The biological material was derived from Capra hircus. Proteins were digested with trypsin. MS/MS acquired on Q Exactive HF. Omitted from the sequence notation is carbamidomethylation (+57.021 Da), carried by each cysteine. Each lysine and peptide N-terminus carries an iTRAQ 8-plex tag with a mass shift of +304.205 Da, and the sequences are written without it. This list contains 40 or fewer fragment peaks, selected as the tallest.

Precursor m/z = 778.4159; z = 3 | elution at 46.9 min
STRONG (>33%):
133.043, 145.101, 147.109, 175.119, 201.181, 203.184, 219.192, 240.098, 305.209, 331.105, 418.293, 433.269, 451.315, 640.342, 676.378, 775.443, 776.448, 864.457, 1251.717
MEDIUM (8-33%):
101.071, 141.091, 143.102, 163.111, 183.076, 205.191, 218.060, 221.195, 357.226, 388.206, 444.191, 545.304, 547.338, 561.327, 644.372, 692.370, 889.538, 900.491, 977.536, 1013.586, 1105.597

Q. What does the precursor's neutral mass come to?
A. It is 2332.226 Da, since (m/z − 1.00728) × 3 gives that value.

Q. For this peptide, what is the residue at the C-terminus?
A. It is arginine (R).

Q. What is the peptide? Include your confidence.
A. QQMTALQSQLQQVQLER
Probability correct: 99%

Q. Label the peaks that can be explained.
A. 101.071 -> imm Q; 175.119 -> y1; 433.269 -> b1; 545.304 -> y4; 561.327 -> b2; 644.372 -> y5; 692.370 -> b3; 864.457 -> b5; 900.491 -> y7; 977.536 -> b6; 1013.586 -> y8; 1105.597 -> b7

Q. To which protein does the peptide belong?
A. Golgin A3 (A0A8C2RJ11), residues 527 to 543 (shared; other genes: 3).

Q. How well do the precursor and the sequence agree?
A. The error is -9.3 ppm relative to the theoretical m/z of 778.4231.

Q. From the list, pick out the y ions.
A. y1, y4, y5, y7 and y8.